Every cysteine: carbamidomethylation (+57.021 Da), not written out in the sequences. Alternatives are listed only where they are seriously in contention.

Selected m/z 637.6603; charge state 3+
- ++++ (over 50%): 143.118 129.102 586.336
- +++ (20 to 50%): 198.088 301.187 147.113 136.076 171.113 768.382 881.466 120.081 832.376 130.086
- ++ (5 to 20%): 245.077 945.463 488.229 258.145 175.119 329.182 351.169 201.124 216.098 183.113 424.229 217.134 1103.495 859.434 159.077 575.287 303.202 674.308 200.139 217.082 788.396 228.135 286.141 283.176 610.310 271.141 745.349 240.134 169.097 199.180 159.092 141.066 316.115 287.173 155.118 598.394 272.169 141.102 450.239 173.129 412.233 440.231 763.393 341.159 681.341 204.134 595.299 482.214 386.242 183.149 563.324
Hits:
* LNSTVEHDANPAVLGM(ox)VK [60%]
Observed mass: 1909.959 Da
Fragment matches: [(129.102, "y1-H2O"), (130.086, "y1-NH3"), (147.113, "y1"), (200.139, "a2"), (228.135, "b2"), (287.173, "a3"), (386.242, "y4-CH4SO"), (450.239, "y4"), (563.324, "y5"), (598.394, "y6-CH4SO")]
Likely interfering peptide: ASGILSAWHM(ox)GK, 2+, precursor 637.33. Ions: b2 159.077, y2 204.134, b3 216.098, b4 329.182, y3 351.169, y4 488.229, y5 674.308, y6 745.349, y7 832.376, y8 945.463

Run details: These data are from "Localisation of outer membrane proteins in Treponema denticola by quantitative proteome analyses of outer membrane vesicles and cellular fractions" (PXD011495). The sample is from Treponema denticola ATCC 35405. The digesting enzyme was trypsin. The fragmentation method was HCD, and the measurements were made on Q Exactive.